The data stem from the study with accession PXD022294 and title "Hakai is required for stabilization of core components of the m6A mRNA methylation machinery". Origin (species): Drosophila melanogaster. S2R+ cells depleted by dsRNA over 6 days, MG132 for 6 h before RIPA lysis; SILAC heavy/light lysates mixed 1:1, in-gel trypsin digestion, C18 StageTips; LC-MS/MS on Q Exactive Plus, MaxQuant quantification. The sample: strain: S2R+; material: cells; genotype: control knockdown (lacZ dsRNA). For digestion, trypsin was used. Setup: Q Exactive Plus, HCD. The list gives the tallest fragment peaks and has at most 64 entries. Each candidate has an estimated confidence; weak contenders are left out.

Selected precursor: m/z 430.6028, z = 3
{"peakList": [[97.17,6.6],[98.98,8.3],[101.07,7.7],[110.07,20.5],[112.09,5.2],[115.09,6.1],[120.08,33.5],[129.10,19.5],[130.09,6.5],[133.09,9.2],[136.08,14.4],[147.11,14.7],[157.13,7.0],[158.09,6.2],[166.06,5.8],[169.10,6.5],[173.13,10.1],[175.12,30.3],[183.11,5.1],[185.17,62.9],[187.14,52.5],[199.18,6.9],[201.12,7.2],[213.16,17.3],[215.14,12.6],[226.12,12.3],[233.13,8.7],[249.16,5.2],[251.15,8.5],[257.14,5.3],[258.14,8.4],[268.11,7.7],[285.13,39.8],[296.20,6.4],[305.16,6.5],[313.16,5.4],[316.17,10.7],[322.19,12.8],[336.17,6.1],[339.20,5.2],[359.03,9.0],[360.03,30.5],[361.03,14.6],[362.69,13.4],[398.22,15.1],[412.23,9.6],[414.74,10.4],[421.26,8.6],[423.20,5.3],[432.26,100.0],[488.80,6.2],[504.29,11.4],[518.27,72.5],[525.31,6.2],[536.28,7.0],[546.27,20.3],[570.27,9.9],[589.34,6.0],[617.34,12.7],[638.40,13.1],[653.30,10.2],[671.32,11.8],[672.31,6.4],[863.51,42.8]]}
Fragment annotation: 101.07 imm. Q; 110.07 imm. H; 129.10 y1-H2O; 130.09 y1-NH3; 147.11 y1; 185.17 a2; 213.16 b2; 258.14 y2-NH3; 296.20 b3-H2O; 339.20 int. LPQ; 412.23 y3; 432.26 y7++; 488.80 y8++; 525.31 y4; 589.34 int. PQLLH; 638.40 y5; 863.51 y7
Putative peptide: IVTLPQLLHQK
Assignment confidence: near certain
Chemical formula: C60H104N16O15 | Cleavages seen: 7 of 10 | Protein's organism: Drosophila melanogaster